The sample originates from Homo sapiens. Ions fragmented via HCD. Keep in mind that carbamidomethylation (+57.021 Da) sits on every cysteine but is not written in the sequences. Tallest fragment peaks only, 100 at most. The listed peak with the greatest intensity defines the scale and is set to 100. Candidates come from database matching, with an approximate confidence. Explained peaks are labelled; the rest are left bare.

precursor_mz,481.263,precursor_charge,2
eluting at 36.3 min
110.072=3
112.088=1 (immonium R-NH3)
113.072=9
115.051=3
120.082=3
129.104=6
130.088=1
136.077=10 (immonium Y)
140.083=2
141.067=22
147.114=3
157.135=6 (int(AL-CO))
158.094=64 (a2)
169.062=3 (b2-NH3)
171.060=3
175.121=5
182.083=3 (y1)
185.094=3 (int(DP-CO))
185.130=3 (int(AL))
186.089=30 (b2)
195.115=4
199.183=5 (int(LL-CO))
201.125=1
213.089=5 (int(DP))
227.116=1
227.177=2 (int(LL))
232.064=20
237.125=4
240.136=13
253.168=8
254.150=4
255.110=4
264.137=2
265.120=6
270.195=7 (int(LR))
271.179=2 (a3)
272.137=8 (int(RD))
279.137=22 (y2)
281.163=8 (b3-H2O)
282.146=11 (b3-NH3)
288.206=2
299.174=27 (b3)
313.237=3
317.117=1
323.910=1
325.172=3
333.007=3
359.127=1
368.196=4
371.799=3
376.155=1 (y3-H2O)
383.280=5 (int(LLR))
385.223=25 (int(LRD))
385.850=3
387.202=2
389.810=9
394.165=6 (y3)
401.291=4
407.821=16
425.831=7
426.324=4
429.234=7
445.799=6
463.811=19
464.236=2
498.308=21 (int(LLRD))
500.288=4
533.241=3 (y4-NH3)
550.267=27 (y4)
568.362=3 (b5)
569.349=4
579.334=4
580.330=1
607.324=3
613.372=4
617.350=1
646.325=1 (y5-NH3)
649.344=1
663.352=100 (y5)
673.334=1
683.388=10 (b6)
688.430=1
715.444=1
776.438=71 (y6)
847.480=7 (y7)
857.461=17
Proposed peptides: {"NALLRDPY": "99%"}
PTMs: none
Theoretical neutral mass: 960.5029 Da
Intensity explained: 65%
Bonds covered: 7 of 7
Source protein: Phosphorylase b kinase gamma catalytic chain, liver/testis isoform (PHKG2, P15735)
Residues: 334-341
Neutral mass: 960.511 Da